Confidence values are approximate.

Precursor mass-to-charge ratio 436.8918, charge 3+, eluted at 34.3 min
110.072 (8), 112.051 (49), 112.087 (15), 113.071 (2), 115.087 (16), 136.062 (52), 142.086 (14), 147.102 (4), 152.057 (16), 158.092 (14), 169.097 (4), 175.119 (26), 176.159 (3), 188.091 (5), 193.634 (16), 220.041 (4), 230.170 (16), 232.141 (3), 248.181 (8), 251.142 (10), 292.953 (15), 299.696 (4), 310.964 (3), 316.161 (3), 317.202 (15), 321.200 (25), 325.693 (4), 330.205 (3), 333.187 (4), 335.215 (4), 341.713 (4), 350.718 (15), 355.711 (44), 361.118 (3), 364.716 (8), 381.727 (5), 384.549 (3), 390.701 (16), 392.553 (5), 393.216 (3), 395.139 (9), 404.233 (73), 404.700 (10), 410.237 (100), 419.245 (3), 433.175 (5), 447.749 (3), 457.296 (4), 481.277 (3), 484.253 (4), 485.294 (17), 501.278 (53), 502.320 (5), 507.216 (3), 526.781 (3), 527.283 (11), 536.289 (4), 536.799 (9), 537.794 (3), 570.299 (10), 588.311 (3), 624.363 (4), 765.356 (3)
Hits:
1. (+229.16)-SPARS(+79.97)PATGR	0.99
Formula: C48[13C]4H91N17[15N]O19P
Error: -1.1 ppm
Explained intensity: 35%
Bond coverage: 7 of 9
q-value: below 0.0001
From protein: Hepatic and glial cell adhesion molecule (Hepacam, Q640R3)
Location: 366-375
Ions assigned:
* 112.09 = immonium R-17
* 158.09 = y1-17
* 175.12 = y1
* 230.17 = intact tag
* 232.14 = y2
* 251.14 = y5^2+
* 316.16 = y3-17
* 317.20 = b1
* 321.20 = b4^2+
* 333.19 = y3
* 355.71 = b5-98^2+
* 404.70 = b5^2+
* 447.75 = y9-98^2+
* 457.30 = a3
* 484.25 = y5-17
* 485.29 = b3
* 501.28 = y5
* 570.30 = y6-98
* 624.36 = b4-17

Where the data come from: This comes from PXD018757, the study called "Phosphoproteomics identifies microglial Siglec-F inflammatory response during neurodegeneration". The analysed material came from Mus musculus. Sample details: method: TMT labelled, phosphopeptide enrichment, LC-MS/MS. The proteins were cleaved with trypsin. Fragmented by HCD.